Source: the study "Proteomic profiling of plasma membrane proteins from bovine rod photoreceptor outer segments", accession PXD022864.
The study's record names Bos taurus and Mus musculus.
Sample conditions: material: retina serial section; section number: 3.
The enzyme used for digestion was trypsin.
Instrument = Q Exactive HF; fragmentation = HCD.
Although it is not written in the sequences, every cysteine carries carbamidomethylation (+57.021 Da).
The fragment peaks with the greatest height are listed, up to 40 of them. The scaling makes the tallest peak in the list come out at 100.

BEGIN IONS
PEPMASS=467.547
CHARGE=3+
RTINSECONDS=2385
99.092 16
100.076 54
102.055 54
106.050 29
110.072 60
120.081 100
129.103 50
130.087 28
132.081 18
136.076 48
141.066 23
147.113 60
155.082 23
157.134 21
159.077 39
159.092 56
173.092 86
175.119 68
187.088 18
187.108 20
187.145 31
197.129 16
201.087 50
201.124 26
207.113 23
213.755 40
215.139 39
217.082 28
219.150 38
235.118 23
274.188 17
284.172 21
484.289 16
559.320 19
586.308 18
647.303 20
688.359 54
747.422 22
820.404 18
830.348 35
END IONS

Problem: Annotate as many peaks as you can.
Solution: 147.11 y1 +K; 284.17 y2 +H; 207.11 y3++ +E; 830.35 y6 +CQE; 201.09 b2 +AE; 129.10 y1-H2O; 130.09 y1-NH3; 173.09 a2; 102.06 E immonium; 110.07 H immonium; 159.09 W immonium

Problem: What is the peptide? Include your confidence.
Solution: AELAWCQEEHK
Est. probability: 99%

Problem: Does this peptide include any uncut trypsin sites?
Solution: None present.